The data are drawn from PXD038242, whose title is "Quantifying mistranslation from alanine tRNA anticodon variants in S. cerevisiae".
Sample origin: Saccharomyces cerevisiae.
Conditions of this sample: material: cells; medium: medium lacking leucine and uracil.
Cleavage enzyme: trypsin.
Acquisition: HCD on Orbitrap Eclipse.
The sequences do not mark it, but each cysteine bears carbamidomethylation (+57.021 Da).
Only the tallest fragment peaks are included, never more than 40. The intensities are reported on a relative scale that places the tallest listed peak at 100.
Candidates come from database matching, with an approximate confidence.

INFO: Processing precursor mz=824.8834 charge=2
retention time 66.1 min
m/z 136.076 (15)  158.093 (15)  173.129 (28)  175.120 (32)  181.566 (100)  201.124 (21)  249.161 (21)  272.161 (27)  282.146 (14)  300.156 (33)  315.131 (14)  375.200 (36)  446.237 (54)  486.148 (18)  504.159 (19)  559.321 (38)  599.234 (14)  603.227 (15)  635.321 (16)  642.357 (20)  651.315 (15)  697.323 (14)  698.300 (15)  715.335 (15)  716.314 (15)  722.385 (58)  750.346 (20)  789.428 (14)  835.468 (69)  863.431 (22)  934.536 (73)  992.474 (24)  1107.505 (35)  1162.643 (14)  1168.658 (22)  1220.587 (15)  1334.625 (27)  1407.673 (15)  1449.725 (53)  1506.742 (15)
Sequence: NAENLDELDSMLER [99%]
PTMs: none
Bonds covered: 8 of 13
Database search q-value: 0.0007
Protein: Polyamine oxidase FMS1 (FMS1, P50264)
Protein positions: 329-342
Taxon: Saccharomyces cerevisiae
Measured neutral mass: 1647.752 Da
Residues the ladder does not order: N1-E3, S10-E13
Peak identities:
- 175.120: y1
- 635.321: y5
- 750.346: y6
- 863.431: y7
- 992.474: y8
- 1107.505: y9
- 1220.587: y10
- 1334.625: y11
- 315.131: b3
- 158.093: a2
Probable co-eluting peptide: VTGDDDIVLYIANNK (2+, m/z 825.43): b2 201.124, y3 375.200, y4 446.237, y5 559.321, b6 603.227, b7 716.314, y6 722.385, y7 835.468, y8 934.536, y10 1162.643, y13 1449.725